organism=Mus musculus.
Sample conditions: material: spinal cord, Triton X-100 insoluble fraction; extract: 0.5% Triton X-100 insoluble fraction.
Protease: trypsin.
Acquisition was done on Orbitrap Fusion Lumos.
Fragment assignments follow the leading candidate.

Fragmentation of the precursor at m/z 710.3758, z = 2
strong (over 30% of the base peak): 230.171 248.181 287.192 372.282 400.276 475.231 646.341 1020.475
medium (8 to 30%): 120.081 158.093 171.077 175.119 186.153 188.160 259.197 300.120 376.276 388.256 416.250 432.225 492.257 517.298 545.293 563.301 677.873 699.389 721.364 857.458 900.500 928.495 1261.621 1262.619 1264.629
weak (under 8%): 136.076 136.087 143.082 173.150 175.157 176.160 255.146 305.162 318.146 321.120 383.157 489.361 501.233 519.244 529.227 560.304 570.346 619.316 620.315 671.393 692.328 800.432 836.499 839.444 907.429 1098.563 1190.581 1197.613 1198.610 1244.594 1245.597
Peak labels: 120.081 (imm F); 158.093 (y_1-17); 175.119 (y_1); 230.171 (intact tag); 259.197 (a_1); 287.192 (b_1); 300.120 (internal-P(+15.99)GE); 305.162 (y_2-17); 318.146 (internal-P(+15.99)GF); 372.282 (a_2); 400.276 (b_2); 475.231 (y_4-17); 492.257 (y_4); 529.227 (internal-P(+15.99)GETGA); 570.346 (b_4); 620.315 (y_6); 671.393 (a_5); 699.389 (b_5); 721.364 (y_7); 800.432 (b_6); 839.444 (b_7-18); 857.458 (b_7); 900.500 (a_8); 907.429 (y_9); 928.495 (b_8); 1020.475 (y_10); 1098.563 (b_10)
Possible sequences:
1. (+229.16)-GLP(+15.99)GETGAP(+15.99)GFR | 75%
2. none of these | 25%
Precursor neutral mass: 1418.737 Da